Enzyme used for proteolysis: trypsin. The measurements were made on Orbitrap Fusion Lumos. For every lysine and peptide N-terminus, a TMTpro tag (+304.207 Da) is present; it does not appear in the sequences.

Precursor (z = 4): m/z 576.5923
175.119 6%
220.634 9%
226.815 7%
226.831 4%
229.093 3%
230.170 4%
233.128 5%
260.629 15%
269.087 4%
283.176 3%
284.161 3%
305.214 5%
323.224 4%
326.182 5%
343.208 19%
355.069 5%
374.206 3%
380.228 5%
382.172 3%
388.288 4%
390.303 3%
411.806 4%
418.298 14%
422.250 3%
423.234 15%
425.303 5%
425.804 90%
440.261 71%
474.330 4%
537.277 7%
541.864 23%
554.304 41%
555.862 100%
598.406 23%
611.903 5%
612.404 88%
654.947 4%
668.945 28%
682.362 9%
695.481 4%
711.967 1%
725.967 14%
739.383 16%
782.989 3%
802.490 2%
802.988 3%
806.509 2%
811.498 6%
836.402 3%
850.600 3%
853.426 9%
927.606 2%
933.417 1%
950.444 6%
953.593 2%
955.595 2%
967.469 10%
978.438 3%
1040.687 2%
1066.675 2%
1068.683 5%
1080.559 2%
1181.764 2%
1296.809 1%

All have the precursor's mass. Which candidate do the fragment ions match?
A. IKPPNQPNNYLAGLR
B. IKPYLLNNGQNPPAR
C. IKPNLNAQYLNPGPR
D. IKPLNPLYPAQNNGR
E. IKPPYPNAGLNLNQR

Candidate B.

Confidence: 99%
Fragment matches: 175.119: y1 +R; 343.208: y3 +PA; 440.261: y4 +P; 220.634: y4++; 554.304: y5 +N; 682.362: y6 +Q; 739.383: y7 +G; 853.426: y8 +N; 967.469: y9 +N; 1080.559: y10 +L; 418.298: b1 +I; 850.600: b2 +K; 425.804: b2++; 474.330: b3++ +P; 555.862: b4++ +Y; 612.404: b5++ +L; 668.945: b6++ +L; 725.967: b7++ +N; 782.989: b8++ +N; 811.498: b9++ +G; 326.182: y3-NH3; 422.250: y4-H2O; 423.234: y4-NH3; 537.277: y5-NH3; 836.402: y8-NH3; 950.444: y9-NH3; 802.490: b9-H2O++; 802.988: b9-NH3++; 390.303: a1; 229.093: int NN; 374.206: int PYL; 806.509: int KPYL; 305.214: intact tag